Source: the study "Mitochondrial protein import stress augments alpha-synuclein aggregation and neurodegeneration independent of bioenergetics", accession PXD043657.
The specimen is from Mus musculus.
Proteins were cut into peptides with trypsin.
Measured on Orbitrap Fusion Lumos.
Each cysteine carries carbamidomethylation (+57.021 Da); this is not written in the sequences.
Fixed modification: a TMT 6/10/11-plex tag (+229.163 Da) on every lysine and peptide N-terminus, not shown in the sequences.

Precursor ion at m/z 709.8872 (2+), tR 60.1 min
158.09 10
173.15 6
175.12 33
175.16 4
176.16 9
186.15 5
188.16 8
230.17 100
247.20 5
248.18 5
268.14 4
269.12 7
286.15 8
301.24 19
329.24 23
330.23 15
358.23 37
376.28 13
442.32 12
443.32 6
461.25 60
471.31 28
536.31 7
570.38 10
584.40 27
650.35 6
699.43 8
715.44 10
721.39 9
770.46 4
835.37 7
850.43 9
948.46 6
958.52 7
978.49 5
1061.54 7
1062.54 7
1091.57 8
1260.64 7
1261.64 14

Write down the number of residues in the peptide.
Residues: 10.

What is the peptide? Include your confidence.
QLLMQDGTQR
Confidence in the match: 99%

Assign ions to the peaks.
158.09 is y1-NH3, 175.12 is y1, 230.17 is whole tag, 286.15 is y2-NH3, 330.23 is a1, 358.23 is b1, 443.32 is a2, 461.25 is y4, 471.31 is b2, 584.40 is b3, 715.44 is b4, 835.37 is y7, 948.46 is y8, 958.52 is b6, 1061.54 is y9, 1062.54 is y9 M+1
Apparently also in the isolation window: VLQEANCK, charge 2, m/z 710.41; its peaks: 376.28 is y1, 442.32 is b2, 536.31 is y2, 570.38 is b3, 650.35 is y3, 699.43 is b4, 721.39 is y4, 770.46 is b5, 850.43 is y5, 978.49 is y6, 1091.57 is y7